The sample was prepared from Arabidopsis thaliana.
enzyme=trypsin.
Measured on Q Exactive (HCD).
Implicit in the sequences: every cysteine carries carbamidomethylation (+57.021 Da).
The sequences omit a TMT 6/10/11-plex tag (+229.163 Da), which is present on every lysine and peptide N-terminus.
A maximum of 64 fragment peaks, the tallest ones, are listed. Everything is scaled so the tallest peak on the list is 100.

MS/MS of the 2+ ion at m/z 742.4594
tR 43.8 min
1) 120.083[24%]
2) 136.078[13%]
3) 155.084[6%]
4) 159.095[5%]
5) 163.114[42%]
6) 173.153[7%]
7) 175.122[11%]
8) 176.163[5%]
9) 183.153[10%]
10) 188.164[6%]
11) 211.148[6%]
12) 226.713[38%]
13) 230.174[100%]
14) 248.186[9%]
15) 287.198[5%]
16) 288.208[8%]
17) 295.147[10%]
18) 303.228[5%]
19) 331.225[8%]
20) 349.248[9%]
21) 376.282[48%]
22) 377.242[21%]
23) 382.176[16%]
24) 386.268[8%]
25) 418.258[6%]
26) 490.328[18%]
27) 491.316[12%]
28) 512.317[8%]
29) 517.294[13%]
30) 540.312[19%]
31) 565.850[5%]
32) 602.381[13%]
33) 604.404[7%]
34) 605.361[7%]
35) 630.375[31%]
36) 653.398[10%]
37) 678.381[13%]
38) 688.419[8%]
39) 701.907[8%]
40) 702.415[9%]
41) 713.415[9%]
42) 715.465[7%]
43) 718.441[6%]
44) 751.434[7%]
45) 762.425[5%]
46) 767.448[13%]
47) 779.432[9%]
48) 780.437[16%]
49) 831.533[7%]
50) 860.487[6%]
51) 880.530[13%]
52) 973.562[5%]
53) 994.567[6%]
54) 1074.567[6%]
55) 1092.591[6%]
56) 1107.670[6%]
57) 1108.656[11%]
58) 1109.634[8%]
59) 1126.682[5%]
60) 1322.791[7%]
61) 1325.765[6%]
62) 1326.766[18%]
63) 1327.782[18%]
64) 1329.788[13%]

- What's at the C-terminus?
  Lysine, written K.

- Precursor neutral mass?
  1482.904 Da, found by subtracting 1.00728 from the m/z and multiplying the difference by 2.

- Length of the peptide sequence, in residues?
  8 residues.

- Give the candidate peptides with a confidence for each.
  FYINLLDK
Certainty: 0.90
Alternatives: FYLNLLDK, 0.10
I/L variants: identical fragment masses.

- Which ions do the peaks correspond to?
  y1 = 376.282, y2 = 491.316, y3 = 604.404, y5 = 831.533, y7 = 1107.670, b1 = 377.242, b2 = 540.312, b3 = 653.398, b4 = 767.448, b5 = 880.530, b7 = 1108.656, a1 = 349.248, a2 = 512.317, imm F = 120.083, imm Y = 136.078, tag ion = 230.174

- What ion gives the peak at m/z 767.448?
  m/z 767.448 is assigned as b4, that is, the first 4 residues (FYIN), charge 1+.

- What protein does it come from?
  (thale cress) hypothetical protein (AT9943_LOCUS11542, A0A7G2EP43), residues 750 to 757 (not unique: other genes encoding it, 6).

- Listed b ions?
  b1, b2, b3, b4, b5 and b7.